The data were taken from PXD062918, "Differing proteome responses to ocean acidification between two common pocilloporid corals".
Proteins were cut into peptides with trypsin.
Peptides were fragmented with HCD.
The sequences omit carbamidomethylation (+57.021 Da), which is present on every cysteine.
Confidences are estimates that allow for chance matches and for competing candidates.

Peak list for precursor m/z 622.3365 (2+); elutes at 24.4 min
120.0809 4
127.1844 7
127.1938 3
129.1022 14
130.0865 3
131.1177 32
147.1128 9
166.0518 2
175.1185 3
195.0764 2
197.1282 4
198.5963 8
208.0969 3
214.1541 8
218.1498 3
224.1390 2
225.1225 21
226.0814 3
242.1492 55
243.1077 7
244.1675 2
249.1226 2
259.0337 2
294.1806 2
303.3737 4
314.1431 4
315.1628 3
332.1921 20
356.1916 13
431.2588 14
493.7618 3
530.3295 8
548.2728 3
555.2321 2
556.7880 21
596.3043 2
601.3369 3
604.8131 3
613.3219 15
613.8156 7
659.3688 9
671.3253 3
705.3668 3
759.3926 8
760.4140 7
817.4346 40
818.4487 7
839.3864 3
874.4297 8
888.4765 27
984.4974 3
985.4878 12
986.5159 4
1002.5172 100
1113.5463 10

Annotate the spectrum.
129.1022 = y1-18; 130.0865 = y1-17; 147.1128 = y1; 214.1541 = a2; 218.1498 = y2; 224.1390 = b2-18; 225.1225 = b2-17; 242.1492 = b2; 243.1077 = QN internal; 314.1431 = QNA internal; 315.1628 = y3-17; 332.1921 = y3; 356.1916 = b3; 431.2588 = y4; 530.3295 = y5; 556.7880 = y11-18(2+); 613.3219 = precursor-18(2+); 613.8156 = precursor-17(2+); 659.3688 = y6; 760.4140 = y7; 817.4346 = y8; 888.4765 = y9; 984.4974 = y10-18; 985.4878 = y10-17; 1002.5172 = y10; 1113.5463 = y11-17

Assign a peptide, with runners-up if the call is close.
IQNAGTEVVNAK
Posterior probability: 99%
Alternative assignments: n/a

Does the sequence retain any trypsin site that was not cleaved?
Missed sites: 0.

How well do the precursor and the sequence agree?
Computed m/z 622.3357, giving +1.3 ppm error.